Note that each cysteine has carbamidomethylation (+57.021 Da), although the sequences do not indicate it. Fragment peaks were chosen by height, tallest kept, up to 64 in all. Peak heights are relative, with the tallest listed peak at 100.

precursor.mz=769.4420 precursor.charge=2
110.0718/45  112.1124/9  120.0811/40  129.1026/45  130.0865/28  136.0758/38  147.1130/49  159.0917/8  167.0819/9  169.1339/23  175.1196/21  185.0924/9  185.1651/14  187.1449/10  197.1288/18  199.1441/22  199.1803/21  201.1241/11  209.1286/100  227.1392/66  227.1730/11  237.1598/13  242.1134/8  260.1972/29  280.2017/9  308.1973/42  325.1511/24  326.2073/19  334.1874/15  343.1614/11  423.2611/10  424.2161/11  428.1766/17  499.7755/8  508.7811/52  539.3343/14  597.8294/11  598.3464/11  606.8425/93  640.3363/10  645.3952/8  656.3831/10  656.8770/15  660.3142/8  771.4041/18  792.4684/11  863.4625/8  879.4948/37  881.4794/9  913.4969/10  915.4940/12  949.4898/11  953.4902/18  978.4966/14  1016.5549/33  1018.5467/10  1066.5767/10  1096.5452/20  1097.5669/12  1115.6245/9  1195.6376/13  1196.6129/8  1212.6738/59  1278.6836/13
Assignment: (+26)-ISVPVHSFASLNIK - probable, 90%
Monoisotopic mass: 1536.8664 Da | Precursor error: +2.0 ppm | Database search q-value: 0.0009 | From protein: Peripherin (PRPH, P41219) | Location: 407-420 | Organism: Homo sapiens | Measured neutral mass: 1536.869 Da
Interpreted peaks:
110.0718/45(immonium H)  112.1124/9(a1+)  120.0811/40(immonium F)  129.1026/45(y1-H2O+)  130.0865/28(y1-NH3+)  136.0758/38(?)  147.1130/49(y1+)  159.0917/8(?)  167.0819/9(?)  169.1339/23(internal VP-CO)  175.1196/21(?)  185.0924/9(?)  185.1651/14(?)  187.1449/10(?)  197.1288/18(internal VP)  199.1441/22(a2+)  199.1803/21(?)  201.1241/11(internal SL)  209.1286/100(b2-H2O+)  227.1392/66(b2+)  227.1730/11(?)  237.1598/13(?)  242.1134/8(?)  260.1972/29(y2+)  280.2017/9(?)  308.1973/42(b3-H2O+)  325.1511/24(?)  326.2073/19(b3+)  334.1874/15(internal PVH)  343.1614/11(?)  423.2611/10(b4+)  424.2161/11(?)  428.1766/17(?)  499.7755/8(y9-H2O++)  508.7811/52(y9++)  539.3343/14(?)  597.8294/11(?)  598.3464/11(?)  606.8425/93(y11++)  640.3363/10(?)  645.3952/8(y6+)  656.3831/10(?)  656.8770/15(?)  660.3142/8(?)  771.4041/18(?)  792.4684/11(y7+)  863.4625/8(?)  879.4948/37(y8+)  881.4794/9(?)  913.4969/10(?)  915.4940/12(?)  949.4898/11(?)  953.4902/18(?)  978.4966/14(?)  1016.5549/33(y9+)  1018.5467/10(?)  1066.5767/10(?)  1096.5452/20(?)  1097.5669/12(?)  1115.6245/9(y10+)  1195.6376/13(?)  1196.6129/8(?)  1212.6738/59(y11+)  1278.6836/13(b12+)

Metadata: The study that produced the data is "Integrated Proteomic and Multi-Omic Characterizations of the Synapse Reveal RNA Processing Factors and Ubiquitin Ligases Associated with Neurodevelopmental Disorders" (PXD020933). Species in the dataset: Homo sapiens and Mus musculus. Conditions of this sample: strain: hiPSC-derived induced neurons; material: induced neurons; time: 3 weeks; extract: postsynaptic density fraction. For digestion, trypsin was used. The instrument was Q Exactive, and the fragmentation method was HCD.